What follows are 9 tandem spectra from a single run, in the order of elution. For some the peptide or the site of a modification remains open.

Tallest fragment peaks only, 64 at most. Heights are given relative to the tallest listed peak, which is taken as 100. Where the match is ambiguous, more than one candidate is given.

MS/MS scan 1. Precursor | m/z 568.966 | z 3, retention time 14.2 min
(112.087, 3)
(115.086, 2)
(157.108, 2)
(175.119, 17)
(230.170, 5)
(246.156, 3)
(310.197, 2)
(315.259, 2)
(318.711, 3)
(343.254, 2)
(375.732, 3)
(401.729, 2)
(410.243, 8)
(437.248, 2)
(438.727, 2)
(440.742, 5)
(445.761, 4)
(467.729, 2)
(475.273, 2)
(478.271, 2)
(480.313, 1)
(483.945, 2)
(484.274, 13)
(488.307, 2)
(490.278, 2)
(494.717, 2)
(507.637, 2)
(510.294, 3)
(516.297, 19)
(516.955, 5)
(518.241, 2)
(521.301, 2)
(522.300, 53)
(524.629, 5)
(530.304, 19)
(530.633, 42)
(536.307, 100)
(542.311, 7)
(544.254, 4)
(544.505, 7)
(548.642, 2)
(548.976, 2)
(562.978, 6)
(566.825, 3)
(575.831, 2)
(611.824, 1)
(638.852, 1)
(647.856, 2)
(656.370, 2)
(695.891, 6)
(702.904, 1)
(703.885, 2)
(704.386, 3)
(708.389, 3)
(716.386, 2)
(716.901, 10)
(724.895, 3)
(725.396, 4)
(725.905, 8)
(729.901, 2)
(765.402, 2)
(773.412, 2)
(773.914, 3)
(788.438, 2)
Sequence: [TMT6plex]-IHRNS[Phospho]AIESGRR 0.99
Peak identities:
112.087 → imm R-17
157.108 → y1-18
175.119 → y1
230.170 → whole tag
310.197 → b3-17^2
315.259 → a1
318.711 → b3^2
343.254 → b1
375.732 → b4^2
410.243 → b5-98^2
445.761 → b6-98^2
475.273 → y4
480.313 → b2
536.307 → parent-98^3
566.825 → b8-98^2
638.852 → b10-98^2
716.901 → b11-98^2
788.438 → y7

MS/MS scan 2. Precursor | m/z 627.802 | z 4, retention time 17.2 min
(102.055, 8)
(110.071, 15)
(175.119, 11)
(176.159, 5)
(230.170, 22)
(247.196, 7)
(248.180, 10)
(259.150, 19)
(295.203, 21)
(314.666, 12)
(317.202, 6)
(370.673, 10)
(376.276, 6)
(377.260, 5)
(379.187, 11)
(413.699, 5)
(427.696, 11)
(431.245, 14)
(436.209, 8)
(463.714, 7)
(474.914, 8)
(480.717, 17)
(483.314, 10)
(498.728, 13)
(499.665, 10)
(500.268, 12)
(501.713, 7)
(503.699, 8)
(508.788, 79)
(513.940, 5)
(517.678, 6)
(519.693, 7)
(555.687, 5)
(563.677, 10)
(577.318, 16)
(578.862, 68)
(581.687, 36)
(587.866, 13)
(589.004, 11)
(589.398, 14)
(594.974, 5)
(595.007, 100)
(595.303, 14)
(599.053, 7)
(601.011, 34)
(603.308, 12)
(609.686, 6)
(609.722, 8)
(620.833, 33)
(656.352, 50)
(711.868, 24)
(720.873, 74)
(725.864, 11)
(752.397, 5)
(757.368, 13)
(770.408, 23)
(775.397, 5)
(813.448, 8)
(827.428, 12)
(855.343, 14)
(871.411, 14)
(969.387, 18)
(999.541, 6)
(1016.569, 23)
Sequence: [TMT6plex]-SNS[Phospho]QENVEASHPSQDGK[TMT6plex]R 0.98
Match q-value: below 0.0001
Peak identities:
102.055 → imm E
110.071 → imm H
175.119 → y1
230.170 → whole tag
295.203 → y3^2
317.202 → b1
431.245 → b2
500.268 → b3-98
508.788 → y7^2
513.940 → y12^3
577.318 → y8^2
589.398 → y3
594.974 → y14^3
603.308 → parent-98^4
620.833 → y9^2
656.352 → y10^2
711.868 → y11-18^2
720.873 → y11^2
757.368 → b5-98
770.408 → y12^2
827.428 → y13^2
855.343 → b5
871.411 → b6-98
969.387 → b6
999.541 → y7-17
1016.569 → y7

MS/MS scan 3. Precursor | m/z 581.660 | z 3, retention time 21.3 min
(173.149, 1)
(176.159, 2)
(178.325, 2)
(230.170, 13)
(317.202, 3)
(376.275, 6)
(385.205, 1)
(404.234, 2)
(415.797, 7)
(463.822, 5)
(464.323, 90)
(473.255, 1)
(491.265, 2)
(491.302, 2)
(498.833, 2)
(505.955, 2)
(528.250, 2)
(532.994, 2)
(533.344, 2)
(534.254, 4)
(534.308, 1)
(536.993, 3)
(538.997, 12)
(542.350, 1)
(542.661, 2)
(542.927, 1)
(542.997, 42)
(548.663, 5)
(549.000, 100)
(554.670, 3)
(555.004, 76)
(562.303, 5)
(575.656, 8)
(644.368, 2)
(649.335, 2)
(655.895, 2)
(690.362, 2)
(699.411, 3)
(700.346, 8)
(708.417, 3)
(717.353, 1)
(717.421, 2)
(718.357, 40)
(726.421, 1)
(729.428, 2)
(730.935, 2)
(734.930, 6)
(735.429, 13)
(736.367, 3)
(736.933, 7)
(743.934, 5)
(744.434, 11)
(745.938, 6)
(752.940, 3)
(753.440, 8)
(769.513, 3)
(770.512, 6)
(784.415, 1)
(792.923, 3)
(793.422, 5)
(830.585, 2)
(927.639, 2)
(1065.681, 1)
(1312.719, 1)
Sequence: [TMT6plex]-SSSASS[Phospho]PPK[TMT6plex]K[TMT6plex] 0.99
Peak identities:
230.170 → whole tag
317.202 → b1
376.275 → y1
404.234 → b2
415.797 → y3^2
464.323 → y4^2
473.255 → b3-18
491.265 → b3
498.833 → y5-98^2
534.308 → a4
542.350 → y6-98^2
549.000 → parent-98^3
562.303 → b4
575.656 → parent-18^3
649.335 → b5
718.357 → b6-98
830.585 → y3
927.639 → y4

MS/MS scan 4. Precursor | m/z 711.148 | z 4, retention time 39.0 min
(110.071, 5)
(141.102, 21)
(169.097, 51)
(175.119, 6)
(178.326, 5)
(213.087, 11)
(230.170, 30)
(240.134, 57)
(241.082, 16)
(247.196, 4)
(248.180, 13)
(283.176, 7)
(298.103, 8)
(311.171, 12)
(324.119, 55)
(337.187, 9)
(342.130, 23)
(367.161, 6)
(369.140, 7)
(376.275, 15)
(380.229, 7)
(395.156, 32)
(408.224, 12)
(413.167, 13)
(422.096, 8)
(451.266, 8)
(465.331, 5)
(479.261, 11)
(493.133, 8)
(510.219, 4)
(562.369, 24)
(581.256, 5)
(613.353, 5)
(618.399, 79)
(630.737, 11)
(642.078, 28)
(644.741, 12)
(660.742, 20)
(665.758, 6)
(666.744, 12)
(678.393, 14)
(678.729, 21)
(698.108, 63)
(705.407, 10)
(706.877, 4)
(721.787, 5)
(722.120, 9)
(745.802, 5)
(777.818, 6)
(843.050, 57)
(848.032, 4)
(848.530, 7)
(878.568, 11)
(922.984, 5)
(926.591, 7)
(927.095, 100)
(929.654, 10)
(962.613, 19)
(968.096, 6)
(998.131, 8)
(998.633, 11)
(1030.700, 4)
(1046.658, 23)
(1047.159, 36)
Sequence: [Acetyl]-S[Phospho]ETAPAAPAAPAPAEK[TMT6plex]TPVK[TMT6plex]K[TMT6plex] 0.95
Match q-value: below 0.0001
Peak identities:
141.102 → int. AP-28
169.097 → int. AP
230.170 → whole tag
240.134 → int. APA
241.082 → b2-98
311.171 → int. APAA
337.187 → int. PAAP
342.130 → b3-98
376.275 → y1
408.224 → int. PAAPA
413.167 → b4-98
422.096 → b3-18
465.331 → y4^2
479.261 → int. PAAPAA
493.133 → b4-18
510.219 → b5-98
562.369 → y9^3
581.256 → b6-98
618.399 → y11^3
642.078 → y12^3
665.758 → y13^3
698.108 → y14^3
721.787 → y15^3
722.120 → y15^3 13C
777.818 → y17^3
843.050 → y9^2
878.568 → y10^2
927.095 → y11^2
929.654 → y4
962.613 → y12^2
998.131 → y13^2
998.633 → y13^2 13C
1030.700 → y5
1046.658 → y14^2
1047.159 → y14^2 13C

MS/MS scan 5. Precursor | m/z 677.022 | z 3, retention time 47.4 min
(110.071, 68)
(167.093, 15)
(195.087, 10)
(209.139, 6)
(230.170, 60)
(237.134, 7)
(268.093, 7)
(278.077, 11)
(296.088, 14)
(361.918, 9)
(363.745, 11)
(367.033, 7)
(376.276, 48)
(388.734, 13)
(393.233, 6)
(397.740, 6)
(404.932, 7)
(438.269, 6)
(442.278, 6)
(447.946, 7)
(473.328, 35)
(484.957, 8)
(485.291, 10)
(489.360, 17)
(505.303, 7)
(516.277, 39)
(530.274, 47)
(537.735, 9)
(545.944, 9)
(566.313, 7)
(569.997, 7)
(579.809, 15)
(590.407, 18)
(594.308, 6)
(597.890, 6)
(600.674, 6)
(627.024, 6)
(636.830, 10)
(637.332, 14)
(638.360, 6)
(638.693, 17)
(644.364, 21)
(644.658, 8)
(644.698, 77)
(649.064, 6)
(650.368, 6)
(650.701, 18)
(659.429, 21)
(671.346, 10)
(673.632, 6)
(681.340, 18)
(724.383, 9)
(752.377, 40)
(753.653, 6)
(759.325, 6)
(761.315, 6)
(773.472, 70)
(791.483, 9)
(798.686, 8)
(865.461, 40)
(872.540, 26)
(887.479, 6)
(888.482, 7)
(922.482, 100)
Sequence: [TMT6plex]-YSNSALGHVNS[Phospho]TIK[TMT6plex] 0.98
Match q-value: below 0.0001
Peak identities:
110.071 → imm H
167.093 → int. GH-28
195.087 → int. GH
209.139 → int. HV-28
230.170 → whole tag
237.134 → int. HV
376.276 → y1
393.233 → b1
489.360 → y2
505.303 → y7-98^2
530.274 → b8^2
566.313 → a3
579.809 → b9^2
590.407 → y3
594.308 → b3
636.830 → b10^2
637.332 → b10^2 13C
644.364 → parent-98^3
659.429 → y4-98
671.346 → parent-17^3
681.340 → b4
724.383 → a5
752.377 → b5
773.472 → y5-98
865.461 → b6
872.540 → y6-98
922.482 → b7

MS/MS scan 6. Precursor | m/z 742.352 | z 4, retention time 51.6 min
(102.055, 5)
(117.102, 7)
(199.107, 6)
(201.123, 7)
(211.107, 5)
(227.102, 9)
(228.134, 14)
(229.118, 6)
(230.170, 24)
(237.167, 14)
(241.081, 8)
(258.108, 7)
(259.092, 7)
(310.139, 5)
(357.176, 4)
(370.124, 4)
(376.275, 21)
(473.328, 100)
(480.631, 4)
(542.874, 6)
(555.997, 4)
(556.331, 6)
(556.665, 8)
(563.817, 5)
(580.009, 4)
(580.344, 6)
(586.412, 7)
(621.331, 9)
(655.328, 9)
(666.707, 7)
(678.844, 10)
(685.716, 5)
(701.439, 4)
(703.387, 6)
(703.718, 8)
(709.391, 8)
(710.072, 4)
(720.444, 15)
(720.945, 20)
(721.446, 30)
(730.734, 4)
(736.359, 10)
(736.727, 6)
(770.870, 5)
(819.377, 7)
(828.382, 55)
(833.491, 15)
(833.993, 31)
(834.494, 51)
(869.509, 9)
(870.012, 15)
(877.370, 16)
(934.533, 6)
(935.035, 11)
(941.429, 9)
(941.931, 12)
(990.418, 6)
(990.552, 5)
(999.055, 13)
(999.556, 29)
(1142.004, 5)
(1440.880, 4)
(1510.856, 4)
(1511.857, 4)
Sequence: [TMT6plex]-YFDNK[TMT6plex]DDDS[Phospho]DPETANDLPK[TMT6plex] 0.99
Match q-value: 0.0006
Peak identities:
102.055 → imm E
230.170 → whole tag
237.167 → y2^2
376.275 → y1
473.328 → y2
563.817 → b5^2
586.412 → y3
621.331 → b6^2
655.328 → b3
678.844 → b7^2
701.439 → y4
736.359 → b8^2
770.870 → b9-98^2
828.382 → b10-98^2
877.370 → b10^2
941.429 → b12-98^2
941.931 → b12-98^2 13C
990.418 → b12^2
1142.004 → b16-98^2

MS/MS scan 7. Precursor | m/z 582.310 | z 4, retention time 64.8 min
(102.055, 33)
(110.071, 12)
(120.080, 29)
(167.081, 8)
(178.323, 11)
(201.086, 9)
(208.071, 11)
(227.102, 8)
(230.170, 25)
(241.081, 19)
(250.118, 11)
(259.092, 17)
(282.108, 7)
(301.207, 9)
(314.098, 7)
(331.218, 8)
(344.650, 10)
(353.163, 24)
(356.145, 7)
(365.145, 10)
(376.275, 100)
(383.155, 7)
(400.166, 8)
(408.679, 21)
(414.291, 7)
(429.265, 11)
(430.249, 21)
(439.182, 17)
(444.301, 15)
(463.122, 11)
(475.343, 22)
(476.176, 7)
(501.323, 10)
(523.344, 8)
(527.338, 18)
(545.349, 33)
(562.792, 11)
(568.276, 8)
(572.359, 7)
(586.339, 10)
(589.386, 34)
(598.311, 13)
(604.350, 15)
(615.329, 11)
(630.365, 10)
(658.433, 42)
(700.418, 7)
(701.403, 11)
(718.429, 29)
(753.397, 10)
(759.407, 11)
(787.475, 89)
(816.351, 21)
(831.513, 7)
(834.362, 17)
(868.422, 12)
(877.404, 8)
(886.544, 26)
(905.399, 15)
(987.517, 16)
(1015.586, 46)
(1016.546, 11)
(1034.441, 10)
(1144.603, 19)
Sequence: [TMT6plex]-TITLEVEPS[Phospho]DTIENVK[TMT6plex] 0.75; alternatively [TMT6plex]-TITLEVEPSDT[Phospho]IENVK[TMT6plex] 0.20
Peak identities for the first candidate:
102.055 → imm E
227.102 → int. EP
230.170 → whole tag
331.218 → b1
376.275 → y1
444.301 → b2
475.343 → y2
527.338 → b3-18
545.349 → b3
572.359 → y3-17
589.386 → y3
658.433 → b4
700.418 → y4-18
701.403 → y4-17
718.429 → y4
787.475 → b5
831.513 → y5
886.544 → b6
1015.586 → b7

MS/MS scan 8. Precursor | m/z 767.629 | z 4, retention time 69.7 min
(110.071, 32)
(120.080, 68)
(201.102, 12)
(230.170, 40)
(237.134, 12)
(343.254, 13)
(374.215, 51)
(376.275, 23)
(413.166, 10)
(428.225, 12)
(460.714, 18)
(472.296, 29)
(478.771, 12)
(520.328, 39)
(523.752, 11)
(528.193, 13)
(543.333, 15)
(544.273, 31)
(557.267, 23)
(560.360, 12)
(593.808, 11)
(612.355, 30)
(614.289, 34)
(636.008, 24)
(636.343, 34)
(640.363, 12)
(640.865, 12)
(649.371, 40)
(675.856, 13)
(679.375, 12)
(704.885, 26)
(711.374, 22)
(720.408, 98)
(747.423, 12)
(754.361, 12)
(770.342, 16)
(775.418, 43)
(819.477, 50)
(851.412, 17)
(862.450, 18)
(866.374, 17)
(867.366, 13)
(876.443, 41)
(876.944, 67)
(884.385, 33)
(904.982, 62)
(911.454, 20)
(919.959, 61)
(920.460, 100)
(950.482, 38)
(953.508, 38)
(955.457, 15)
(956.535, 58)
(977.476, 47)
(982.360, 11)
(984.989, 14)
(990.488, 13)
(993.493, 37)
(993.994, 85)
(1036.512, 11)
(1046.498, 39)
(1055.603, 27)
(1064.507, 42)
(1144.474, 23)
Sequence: [TMT6plex]-LEAS[Phospho]YSDSPPGEEDLLVHVAEGSK[TMT6plex] 0.90; alternatively [TMT6plex]-LEASYS[Phospho]DSPPGEEDLLVHVAEGSK[TMT6plex] 0.05
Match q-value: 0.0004
Peak identities for the first candidate:
110.071 → imm H
230.170 → whole tag
343.254 → b1
376.275 → y1
413.166 → int. PGEE
472.296 → b2
478.771 → y7^2
520.328 → y3
528.193 → int. PGEED
543.333 → b3
612.355 → b4-98
636.008 → y16^3
636.343 → y16^3 13C
649.371 → y4
720.408 → y5
775.418 → b5-98
819.477 → y6
862.450 → b6-98
904.982 → y15^2
953.508 → y16^2
956.535 → y7
977.476 → b7-98
1055.603 → y8
1064.507 → b8-98
1144.474 → b8-18

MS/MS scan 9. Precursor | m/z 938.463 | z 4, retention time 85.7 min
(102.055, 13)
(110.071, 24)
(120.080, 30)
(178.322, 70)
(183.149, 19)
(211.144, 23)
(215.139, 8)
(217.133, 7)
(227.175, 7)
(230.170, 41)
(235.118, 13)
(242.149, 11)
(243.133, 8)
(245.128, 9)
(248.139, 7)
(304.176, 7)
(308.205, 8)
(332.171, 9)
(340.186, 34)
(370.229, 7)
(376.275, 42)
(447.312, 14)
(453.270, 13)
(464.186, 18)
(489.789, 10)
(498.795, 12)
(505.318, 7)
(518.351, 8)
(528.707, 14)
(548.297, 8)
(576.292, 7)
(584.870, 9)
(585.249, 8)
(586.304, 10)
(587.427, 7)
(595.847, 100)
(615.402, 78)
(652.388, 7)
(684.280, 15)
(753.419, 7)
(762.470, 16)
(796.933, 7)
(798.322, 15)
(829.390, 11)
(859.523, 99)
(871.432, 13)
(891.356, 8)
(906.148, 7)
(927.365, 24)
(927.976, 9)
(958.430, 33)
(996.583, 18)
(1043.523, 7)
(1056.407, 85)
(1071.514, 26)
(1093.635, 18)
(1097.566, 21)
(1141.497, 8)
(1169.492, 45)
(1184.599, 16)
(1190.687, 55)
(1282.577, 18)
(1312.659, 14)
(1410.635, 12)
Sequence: [TMT6plex]-AS[Phospho]TDNEELLQFPLELC[Methylthio]SDSLPPHPFPAAK[TMT6plex] 0.90; alternatively [TMT6plex]-AST[Phospho]DNEELLQFPLELC[Methylthio]SDSLPPHPFPAAK[TMT6plex] 0.10
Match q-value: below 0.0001
Peak identities for the first candidate:
102.055 → imm E
110.071 → imm H
120.080 → imm F
183.149 → int. PL-28
211.144 → int. PL
215.139 → int. EL-28
217.133 → int. FP-28
227.175 → int. LL
230.170 → whole tag
235.118 → int. PH
242.149 → int. LQ
243.133 → int. EL
245.128 → int. FP
308.205 → y4^2
332.171 → int. PPH
340.186 → int. PLE
370.229 → b2-98
376.275 → y1
447.312 → y2
453.270 → int. PLEL
498.795 → y7^2
518.351 → y3
576.292 → int. PPHPF
586.304 → b4-98
595.847 → y9^2
615.402 → y4
652.388 → y10^2
684.280 → b4
753.419 → y12^2
762.470 → y5
796.933 → y13^2
798.322 → b5
829.390 → b6-98
859.523 → y6
871.432 → y14^2
927.365 → b6
927.976 → y15^2
958.430 → b7-98
996.583 → y7
1056.407 → b7
1071.514 → b8-98
1093.635 → y8
1097.566 → y18^2
1141.497 → a8
1169.492 → b8
1184.599 → b9-98
1190.687 → y9
1282.577 → b9
1312.659 → b10-98
1410.635 → b10

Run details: The origin of the sample is Mus musculus. Recorded for this sample: strain: C57BL/6J; material: quadriceps muscle; extract: TiO2 phosphopeptide enrichment (acetyl-lysine flow-through); sex: female; mixed groups: young, aged, aged + Corylin, pooled reference. The protease used was trypsin. Analysis was carried out on Orbitrap Fusion Lumos.